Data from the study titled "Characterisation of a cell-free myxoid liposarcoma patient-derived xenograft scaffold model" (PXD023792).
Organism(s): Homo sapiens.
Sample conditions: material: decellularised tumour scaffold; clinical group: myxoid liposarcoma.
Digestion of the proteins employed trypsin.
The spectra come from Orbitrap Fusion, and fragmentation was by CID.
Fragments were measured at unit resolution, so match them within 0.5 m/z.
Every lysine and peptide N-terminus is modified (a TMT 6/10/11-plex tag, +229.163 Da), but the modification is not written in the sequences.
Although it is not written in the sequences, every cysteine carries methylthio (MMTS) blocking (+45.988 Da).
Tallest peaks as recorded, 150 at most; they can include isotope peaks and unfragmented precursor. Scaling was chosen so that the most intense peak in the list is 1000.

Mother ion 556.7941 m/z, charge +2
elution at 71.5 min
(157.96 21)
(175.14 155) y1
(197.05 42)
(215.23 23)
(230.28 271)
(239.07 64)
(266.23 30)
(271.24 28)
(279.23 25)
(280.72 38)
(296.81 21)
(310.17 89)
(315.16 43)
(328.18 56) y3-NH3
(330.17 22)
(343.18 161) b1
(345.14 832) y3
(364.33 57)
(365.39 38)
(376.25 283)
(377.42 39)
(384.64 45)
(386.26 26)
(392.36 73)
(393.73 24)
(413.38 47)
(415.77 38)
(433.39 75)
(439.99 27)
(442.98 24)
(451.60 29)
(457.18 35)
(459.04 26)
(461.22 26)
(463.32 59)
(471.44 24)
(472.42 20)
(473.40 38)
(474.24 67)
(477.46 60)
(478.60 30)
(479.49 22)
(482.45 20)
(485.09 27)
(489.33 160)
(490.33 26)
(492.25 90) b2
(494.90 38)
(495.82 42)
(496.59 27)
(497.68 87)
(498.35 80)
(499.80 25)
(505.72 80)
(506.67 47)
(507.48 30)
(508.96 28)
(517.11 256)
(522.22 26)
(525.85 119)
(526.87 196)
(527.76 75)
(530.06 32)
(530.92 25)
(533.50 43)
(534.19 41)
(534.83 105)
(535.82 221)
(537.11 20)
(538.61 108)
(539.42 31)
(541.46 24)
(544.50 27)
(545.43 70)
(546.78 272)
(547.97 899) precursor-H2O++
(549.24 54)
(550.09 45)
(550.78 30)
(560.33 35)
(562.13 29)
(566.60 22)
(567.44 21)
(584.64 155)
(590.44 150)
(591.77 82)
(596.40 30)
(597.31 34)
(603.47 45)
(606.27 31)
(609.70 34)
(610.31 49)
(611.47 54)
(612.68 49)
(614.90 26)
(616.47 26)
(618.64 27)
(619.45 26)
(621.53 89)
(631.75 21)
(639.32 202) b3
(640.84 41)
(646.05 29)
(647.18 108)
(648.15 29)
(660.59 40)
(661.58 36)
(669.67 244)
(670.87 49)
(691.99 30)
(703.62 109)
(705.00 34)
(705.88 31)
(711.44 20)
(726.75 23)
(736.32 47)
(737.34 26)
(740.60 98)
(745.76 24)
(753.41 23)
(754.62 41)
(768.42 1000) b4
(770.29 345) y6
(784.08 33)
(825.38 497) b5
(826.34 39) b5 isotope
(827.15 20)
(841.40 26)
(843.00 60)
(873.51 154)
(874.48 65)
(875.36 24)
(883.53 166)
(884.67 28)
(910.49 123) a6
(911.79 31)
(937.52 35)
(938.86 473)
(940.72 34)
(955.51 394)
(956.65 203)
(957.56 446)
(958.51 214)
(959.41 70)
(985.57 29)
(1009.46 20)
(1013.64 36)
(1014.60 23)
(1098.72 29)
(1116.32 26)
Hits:
* LCFEGLR, 98%
Calculated mass: 1111.5721 Da; Mass error: +1.4 ppm; Bond coverage: 6 of 6; Source protein: Plectin (PLEC, Q15149); Protein's organism: Homo sapiens; Observed mass: 1111.574 Da; Stretches of unproven order: none